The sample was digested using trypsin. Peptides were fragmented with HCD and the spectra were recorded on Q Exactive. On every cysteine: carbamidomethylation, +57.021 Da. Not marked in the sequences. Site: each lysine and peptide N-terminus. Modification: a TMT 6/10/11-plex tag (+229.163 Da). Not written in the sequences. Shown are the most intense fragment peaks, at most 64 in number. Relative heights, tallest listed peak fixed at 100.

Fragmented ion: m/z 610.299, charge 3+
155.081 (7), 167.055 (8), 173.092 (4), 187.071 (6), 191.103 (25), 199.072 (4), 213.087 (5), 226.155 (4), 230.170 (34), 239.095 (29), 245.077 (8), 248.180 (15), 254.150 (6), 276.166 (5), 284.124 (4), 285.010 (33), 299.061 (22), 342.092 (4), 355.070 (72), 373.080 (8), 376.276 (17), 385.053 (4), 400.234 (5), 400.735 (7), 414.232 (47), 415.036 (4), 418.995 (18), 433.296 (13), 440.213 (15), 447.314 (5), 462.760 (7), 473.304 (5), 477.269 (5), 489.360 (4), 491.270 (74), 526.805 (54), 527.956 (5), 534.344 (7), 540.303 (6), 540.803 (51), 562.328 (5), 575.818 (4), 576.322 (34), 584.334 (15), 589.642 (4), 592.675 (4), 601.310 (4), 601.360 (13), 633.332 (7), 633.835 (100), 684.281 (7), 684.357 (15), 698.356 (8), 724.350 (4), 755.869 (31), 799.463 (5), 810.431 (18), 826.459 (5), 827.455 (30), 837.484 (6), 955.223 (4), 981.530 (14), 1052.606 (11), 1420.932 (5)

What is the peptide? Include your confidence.
RSQPEPGVADEDQTA (very strong, 99%)

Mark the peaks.
191.103 → y2
473.304 → b2
601.360 → b3
827.455 → b5
414.232 → b5 2+
462.760 → b6 2+
981.530 → b7
491.270 → b7 2+
540.803 → b8 2+
576.322 → b9 2+
633.835 → b10 2+
698.356 → b11 2+
755.869 → b12 2+
173.092 → y2-H2O
584.334 → b3-NH3
810.431 → b5-NH3
799.463 → a5
155.081 → PG internal
187.071 → AD internal
245.077 → DE internal
254.150 → PGV internal
284.124 → EPG internal
440.213 → PGVAD internal
230.170 → cleaved tag